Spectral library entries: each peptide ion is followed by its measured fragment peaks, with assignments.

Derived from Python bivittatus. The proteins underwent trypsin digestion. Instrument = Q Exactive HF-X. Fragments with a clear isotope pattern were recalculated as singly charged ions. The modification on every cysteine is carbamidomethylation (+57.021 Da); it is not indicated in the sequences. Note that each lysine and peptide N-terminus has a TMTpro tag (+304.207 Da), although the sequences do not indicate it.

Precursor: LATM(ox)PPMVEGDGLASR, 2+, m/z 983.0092
<peaks>
110.0717|36
138.0550|34
175.1189|55 "y1+"
230.1703|95
233.1802|34
305.2142|91 "tag ion"
323.2249|31
390.3034|95 "a1+"
392.2459|22
418.2985|218 "b1+"
451.3198|80
489.3354|135 "b2+"
503.2936|370 "y5+"
505.3312|25
521.2896|23
552.3683|23
562.3917|27 "a3+"
572.3715|24 "b3-H2O+"
590.3835|146 "b3+"
592.3259|121
645.4290|22
653.4143|27
655.4114|34
673.4203|124 "b4-CH4SO+"
675.3423|82 "y7+"
689.3784|56
719.4085|28 "b4-H2O+"
726.3136|24
737.4183|119 "b4+"
791.4586|31
804.3847|21 "y8+"
851.4563|32
895.4946|53
923.4901|131
1036.5748|41
1090.6051|37
1115.6367|25
1130.5393|85
1157.5343|26
1228.5988|418 "y12+"
1252.6639|36
1285.6189|63
1311.6365|90 "y13-CH4SO+"
1357.6498|25
1398.7258|32 "b11-CH4SO+"
1412.6813|87 "y14-CH4SO+"
1412.7701|45
1477.6854|25
1483.7208|131 "y15-CH4SO+"
1492.8638|44
1504.7159|39
1548.7229|26
1672.8513|26
1689.8763|26
1728.8719|33
1740.8774|147
1745.8934|407
1809.8818|110
1884.0048|59
1902.0135|999
1947.9915|25
1950.9875|42
1966.0095|287
2299.2483|26
</peaks>
Confidence in the match: 99%

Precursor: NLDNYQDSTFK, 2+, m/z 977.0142
<peaks>
173.1496|18
179.1696|25
230.1701|205
232.1766|47
233.1801|97
248.1939|17
305.2142|130 "tag ion"
322.2402|15
388.2876|48
391.2618|34 "a1+"
419.2571|251 "b1+"
451.3199|312 "y1+"
504.3464|60 "a2+"
532.3414|111 "b2+"
598.3884|181 "y2+"
630.3417|18 "b3-NH3+"
647.3680|370 "b3+"
699.4362|105 "y3+"
733.4155|26 "a4+"
761.4111|184 "b4+"
768.4594|19 "y4-H2O+"
786.4679|355 "y4+"
896.4792|76 "a5+"
901.4951|145 "y5+"
924.4743|160 "b5+"
941.4998|23
968.0073|53 "parent-H2O++"
1011.5408|16 "y6-H2O+"
1012.5263|40 "y6-NH3+"
1024.5367|20 "a6+"
1029.5525|113 "y6+"
1035.5004|26 "b6-NH3+"
1052.5325|125 "b6+"
1145.5212|24
1149.5457|16 "b7-H2O+"
1150.5352|79 "b7-NH3+"
1167.5593|296 "b7+"
1192.6161|79 "y7+"
1210.7106|27
1236.5765|22 "b8-H2O+"
1254.5909|71 "b8+"
1289.6345|23 "y8-NH3+"
1306.6594|153 "y8+"
1337.6261|56 "b9-H2O+"
1355.6381|61 "b9+"
1421.6862|62 "y9+"
1474.7072|16 "a10+"
1484.6930|39 "b10-H2O+"
1502.7045|54 "b10+"
1520.7198|21
1534.7717|44 "y10+"
1641.7716|17
1648.8112|42
1720.8442|30
1723.8564|41
1761.8531|25
1774.8606|88
1779.8805|153
1791.8826|322
1796.8990|586
1888.9462|21
1908.9954|17
1935.9941|185
1953.0190|999 "parent+"
</peaks>
Confidence in the match: 99%